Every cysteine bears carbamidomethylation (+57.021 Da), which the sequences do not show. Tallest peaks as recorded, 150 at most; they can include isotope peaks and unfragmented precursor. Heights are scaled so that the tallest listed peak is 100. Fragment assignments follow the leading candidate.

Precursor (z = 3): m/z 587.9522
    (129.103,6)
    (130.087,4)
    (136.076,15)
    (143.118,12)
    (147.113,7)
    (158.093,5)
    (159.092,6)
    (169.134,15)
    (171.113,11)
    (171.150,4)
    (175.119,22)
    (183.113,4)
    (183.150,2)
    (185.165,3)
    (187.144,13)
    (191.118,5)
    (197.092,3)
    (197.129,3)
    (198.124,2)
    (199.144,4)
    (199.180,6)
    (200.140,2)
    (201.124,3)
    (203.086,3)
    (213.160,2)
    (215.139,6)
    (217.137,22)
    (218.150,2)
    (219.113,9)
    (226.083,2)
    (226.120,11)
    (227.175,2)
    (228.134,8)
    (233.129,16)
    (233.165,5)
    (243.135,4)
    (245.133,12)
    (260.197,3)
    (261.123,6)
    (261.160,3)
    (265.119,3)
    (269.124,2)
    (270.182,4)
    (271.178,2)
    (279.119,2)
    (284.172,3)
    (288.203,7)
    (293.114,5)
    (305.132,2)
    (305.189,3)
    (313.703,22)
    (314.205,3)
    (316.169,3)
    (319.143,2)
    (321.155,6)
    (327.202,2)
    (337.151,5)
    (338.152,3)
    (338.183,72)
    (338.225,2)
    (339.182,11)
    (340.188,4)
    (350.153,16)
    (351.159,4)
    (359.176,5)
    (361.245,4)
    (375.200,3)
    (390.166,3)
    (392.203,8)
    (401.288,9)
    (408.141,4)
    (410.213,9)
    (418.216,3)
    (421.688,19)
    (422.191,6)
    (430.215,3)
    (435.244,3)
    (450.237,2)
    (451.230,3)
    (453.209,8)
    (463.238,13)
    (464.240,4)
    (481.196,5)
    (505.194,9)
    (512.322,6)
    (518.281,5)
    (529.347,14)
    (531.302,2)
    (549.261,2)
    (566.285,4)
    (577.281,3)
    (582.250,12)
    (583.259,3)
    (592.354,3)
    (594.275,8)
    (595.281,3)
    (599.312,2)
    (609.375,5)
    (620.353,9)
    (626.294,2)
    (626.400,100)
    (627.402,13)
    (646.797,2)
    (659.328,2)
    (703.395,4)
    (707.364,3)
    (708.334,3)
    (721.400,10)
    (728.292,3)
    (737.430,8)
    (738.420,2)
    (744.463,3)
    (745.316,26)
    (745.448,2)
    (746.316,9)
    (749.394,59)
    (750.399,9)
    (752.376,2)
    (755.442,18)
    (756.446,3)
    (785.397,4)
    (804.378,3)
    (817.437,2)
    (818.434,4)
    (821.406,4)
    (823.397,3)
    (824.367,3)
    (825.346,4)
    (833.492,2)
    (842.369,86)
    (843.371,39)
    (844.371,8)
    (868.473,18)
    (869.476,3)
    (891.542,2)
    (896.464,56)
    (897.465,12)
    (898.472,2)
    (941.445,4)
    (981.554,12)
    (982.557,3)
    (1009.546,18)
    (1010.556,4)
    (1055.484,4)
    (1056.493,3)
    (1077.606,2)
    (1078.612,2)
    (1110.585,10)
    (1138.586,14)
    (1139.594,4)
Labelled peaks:
- 842.369: y_6
- 338.183: y_2
- 843.371: y_6 isotope
- 745.316: y_5
- 217.137: a_2
- 175.119: y_1
- 421.688: y_6 2+
- 350.153: int. MFA
- 136.076: Y immonium
- 463.238: b_4
- 582.250: y_4
- 245.133: b_2
- 746.316: y_5 isotope
- 505.194: int. PYED
- 453.209: y_3
- 594.275: b_5
- 392.203: b_3
- 844.371: y_6 2nd isotope
- 422.191: y_6 2+ isotope
- 321.155: y_2-NH3
- 359.176: int. MLN
- 158.093: y_1-NH3
- 481.196: int. MFAM
- 1055.484: y_8
- 464.240: b_4 isotope
- 566.285: a_5
- 941.445: y_7
- 825.346: y_6-NH3
- 821.406: b_7
- 351.159: int. MFA isotope
- 408.141: int. YED
- 430.215: int. AMLN
- 583.259: y_4 isotope
- 707.364: b_6
- 595.281: b_5 isotope
- 390.166: int. PYE
- 316.169: int. AML
- 1056.493: y_8 isotope
- 728.292: y_5-NH3
- 804.378: b_7-NH3
- 435.244: a_4
- 824.367: y_6-H2O
- 327.202: int. LNV
Shortlist:
1. IMFAMLNVPYEDYR: high, 99%
Mods: none
Elemental formula: C81H120N18O22S2
Error: +4.6 ppm
Explained intensity: 39%
Bonds covered: 12 of 13
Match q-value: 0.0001
Neutral mass: 1760.835 Da
Order not fixed by the main ion series: I1-M2

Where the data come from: The runs appear to be proteomic (1 µg total) injections of what may be sand samples, possibly extracted with acetic acid. They fall into two groups (e1 and e2) with three runs each. The digesting enzyme was trypsin. Acquired with HCD fragmentation.